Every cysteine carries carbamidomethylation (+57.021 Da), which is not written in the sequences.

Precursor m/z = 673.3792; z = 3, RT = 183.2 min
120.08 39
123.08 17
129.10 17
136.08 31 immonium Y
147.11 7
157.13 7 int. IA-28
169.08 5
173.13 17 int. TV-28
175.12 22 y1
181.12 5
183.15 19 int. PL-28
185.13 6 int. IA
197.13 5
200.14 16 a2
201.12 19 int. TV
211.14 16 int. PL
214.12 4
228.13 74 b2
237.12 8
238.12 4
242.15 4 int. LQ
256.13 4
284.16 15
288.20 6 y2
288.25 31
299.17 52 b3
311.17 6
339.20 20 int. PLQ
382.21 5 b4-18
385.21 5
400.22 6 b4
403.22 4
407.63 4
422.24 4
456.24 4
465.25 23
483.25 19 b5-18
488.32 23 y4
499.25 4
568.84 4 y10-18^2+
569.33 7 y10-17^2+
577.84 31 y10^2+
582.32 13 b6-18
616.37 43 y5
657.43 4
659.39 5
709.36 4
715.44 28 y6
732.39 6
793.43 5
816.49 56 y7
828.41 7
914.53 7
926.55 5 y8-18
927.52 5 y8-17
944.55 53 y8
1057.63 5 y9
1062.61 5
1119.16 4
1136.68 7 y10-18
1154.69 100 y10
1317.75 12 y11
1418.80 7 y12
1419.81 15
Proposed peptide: [Carbamyl]-AIATTVTYPLQTVQSILR (prob. 0.99)
Modified residues: carbamylation on the N-terminus | Formula: C90H152N24O28 | Theoretical neutral mass: 2017.1208 Da | Intensity explained: 73% | Cleavages seen: 14 of 17 | Protein match: Peroxisomal membrane protein PMP34 (SLC25A17, O43808) | Protein positions: 214-231 | Taxon: Homo sapiens | Neutral mass: 2017.116 Da | Order taken from the database: A1-I2, T5-V6, S15-I16

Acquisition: The biological source of the sample is Homo sapiens. Recorded for this sample: run type: fraction series; strain: HEK293; material: cells; dose: 1 mg peptide; fraction: 04. The sample was digested using trypsin. Note that fragmentation was by HCD.